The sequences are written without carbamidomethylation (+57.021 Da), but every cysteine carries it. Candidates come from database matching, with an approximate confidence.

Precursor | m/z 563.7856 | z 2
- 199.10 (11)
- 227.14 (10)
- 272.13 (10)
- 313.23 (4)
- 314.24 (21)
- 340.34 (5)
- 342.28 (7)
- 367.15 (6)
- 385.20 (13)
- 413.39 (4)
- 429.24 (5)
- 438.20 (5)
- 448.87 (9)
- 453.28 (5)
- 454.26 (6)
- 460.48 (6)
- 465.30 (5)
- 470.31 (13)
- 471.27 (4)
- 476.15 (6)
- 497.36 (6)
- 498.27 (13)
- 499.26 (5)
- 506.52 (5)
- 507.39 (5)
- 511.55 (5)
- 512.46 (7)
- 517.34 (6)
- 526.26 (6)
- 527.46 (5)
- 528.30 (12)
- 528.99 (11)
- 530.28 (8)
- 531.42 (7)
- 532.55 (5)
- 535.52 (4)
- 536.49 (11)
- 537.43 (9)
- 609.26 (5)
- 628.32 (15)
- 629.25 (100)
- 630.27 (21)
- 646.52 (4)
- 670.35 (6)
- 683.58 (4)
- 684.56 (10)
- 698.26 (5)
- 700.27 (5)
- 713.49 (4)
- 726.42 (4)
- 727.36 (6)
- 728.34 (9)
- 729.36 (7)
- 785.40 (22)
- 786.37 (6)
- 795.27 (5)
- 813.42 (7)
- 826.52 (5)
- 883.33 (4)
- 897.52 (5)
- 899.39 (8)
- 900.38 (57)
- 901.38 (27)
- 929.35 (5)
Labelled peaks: y3 +DER(+10) 429.24; y5 +AE 629.25; y6 +V 728.34; y7 +G 785.40; y8 +D 900.38; b2 +LL 227.14; b3 +D 342.28; b5 +GV 498.27; b8 +AED 813.42; y8-NH3 883.33; a2 199.10; a5 470.31; a7 670.35; a3 or y2 314.24; b5 M+1 499.26; y5 M+1 630.27; y7 M+1 786.37; y8 M+1 901.38
Possible peptides: {"LLDGVAEDER(+10)": "firm"}
Elemental formula: C40[13C]6H77N9[15N]4O19; Calculated monoisotopic mass: 1125.5541 Da; Explained intensity: 54%; From protein: Polycystin-2 (PKD2, Q13563); Species: Homo sapiens

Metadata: Material from Homo sapiens was analysed. Experimental condition: strain: RPE-1; material: cell lysate; extract: GFP nanotrap immunoprecipitation; silac channels: GFP (light), GFP-SNX3 (medium), GFP-SNX12 (heavy). Proteins were subjected to digestion with trypsin. Instrument used: LTQ Orbitrap Velos. Fragmentation used: CID. Expect fragment mass errors of up to 0.5 m/z.